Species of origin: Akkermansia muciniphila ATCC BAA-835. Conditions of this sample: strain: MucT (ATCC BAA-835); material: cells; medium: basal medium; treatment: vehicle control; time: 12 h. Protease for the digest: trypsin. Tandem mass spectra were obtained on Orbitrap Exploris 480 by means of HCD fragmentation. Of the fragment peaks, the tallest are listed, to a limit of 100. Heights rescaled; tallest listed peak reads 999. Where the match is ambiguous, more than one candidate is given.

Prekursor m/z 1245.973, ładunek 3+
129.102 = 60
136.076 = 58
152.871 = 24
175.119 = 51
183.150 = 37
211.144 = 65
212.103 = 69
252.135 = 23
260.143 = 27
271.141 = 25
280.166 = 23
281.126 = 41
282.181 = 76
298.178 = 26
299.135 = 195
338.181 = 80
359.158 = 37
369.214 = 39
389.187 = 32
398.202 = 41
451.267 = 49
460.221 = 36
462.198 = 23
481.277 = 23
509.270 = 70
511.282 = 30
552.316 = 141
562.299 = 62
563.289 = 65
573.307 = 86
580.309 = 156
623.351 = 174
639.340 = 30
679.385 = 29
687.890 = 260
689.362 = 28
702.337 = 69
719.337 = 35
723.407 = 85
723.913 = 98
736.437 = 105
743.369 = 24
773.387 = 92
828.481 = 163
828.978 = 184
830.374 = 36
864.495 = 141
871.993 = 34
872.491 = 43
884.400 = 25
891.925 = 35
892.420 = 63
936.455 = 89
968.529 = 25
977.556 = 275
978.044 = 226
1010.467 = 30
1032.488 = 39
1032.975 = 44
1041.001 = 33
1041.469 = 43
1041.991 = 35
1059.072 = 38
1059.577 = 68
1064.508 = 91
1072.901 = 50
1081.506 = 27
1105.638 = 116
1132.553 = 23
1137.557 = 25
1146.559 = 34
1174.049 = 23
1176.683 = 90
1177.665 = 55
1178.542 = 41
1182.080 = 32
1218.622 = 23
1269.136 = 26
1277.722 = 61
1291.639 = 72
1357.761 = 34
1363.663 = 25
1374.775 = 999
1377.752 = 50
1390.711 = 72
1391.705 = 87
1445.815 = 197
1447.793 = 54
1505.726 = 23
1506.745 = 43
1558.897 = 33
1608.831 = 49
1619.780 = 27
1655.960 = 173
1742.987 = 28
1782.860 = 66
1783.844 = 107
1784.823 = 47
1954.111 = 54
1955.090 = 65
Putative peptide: MKEAIEAYQNLVDNYPNSPLAPTAQLQIATLYR, 99%
Modified residues: none
Organism: Akkermansia muciniphila
Observed mass: 3734.897 Da
Residues whose order the peaks leave open: M1-K2, E6-A7, P16-N17, Q25-L26
Fragment assignments:
y12	1374.775
y18^2	977.556
y12^2	687.890
y13	1445.815
int PNS	299.135
y15^2 iso1	828.978
y5	623.351
y15	1655.960
y15^2	828.481
int PNSPLA	580.309
y7	864.495
y4	552.316
y9	1105.638
y6	736.437
y13^2 iso1	723.913
b7	773.387
b9	1064.508
y10	1176.683
b8	936.455
b12 iso1	1391.705
b5	573.307
y13^2	723.407
y2	338.181
int PLA	282.181
b11	1291.639
b12	1390.711
int PNSPL	509.270
int PN	212.103
y19^2 iso1	1059.577
b15	1782.860
int PL	211.144
b15^2 iso1	892.420
y11	1277.722
imm. Y	136.076
y1	175.119
y3	451.267
y16^2 iso1	872.491
b10	1178.542
int PNS-H2O	281.126
int PTAQ	398.202
int SPLA	369.214
b18-NH3^2	1032.488
y19^2	1059.072
int PL-CO	183.150
b4	460.221
b15^2	891.925
y16^2	871.993
y12-NH3	1357.761
y14	1558.897
b18^2	1041.001
b3	389.187
y12-NH3^2	679.385
y16	1742.987
b14	1619.780
b2	260.143
int SPL	298.178
y18-H2O^2	968.529
b20-NH3^2	1137.557
int SPL-H2O	280.166
b13	1505.726
int YPNS	462.198